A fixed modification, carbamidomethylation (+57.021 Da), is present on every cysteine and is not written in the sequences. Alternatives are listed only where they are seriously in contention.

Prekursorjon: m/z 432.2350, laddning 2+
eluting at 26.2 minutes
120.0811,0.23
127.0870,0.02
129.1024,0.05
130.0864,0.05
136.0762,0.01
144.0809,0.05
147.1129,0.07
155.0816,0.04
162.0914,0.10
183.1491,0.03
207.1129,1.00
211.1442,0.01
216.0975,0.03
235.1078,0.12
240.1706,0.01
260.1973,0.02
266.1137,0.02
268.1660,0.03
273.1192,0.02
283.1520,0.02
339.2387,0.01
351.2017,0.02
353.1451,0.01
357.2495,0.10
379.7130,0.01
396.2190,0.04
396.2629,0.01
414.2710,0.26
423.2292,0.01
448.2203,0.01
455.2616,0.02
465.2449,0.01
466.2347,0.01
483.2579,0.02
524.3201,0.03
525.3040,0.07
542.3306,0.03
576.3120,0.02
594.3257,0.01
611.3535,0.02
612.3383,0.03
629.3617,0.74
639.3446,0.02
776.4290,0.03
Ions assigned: 120.0811: immonium F | 127.0870: internal-GP-CO | 129.1024: y1-H2O | 130.0864: y1-NH3 | 147.1129: y1 | 155.0816: internal-GP | 183.1491: internal-PL-CO | 207.1129: a2 | 211.1442: internal-PL | 216.0975: internal-SQ | 235.1078: b2 | 260.1973: y2 | 268.1660: internal-GPL | 273.1192: internal-SQG | 339.2387: y3-H2O | 357.2495: y3 | 379.7130: y7-H2O++ | 396.2629: y4-H2O | 414.2710: y4 | 423.2292: prec-H2O++ | 525.3040: y5-NH3 | 542.3306: y5 | 611.3535: y6-H2O | 612.3383: y6-NH3 | 629.3617: y6 | 776.4290: y7
ID: SFSQGPLK - near certain, 99%
Elemental formula: C39H62N10O12
Calculated mass: 862.4549 Da
Error: +0.7 ppm
Matched intensity: 87%
Measured neutral mass: 862.455 Da

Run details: Organism: Homo sapiens. MS2 fragmentation method: HCD.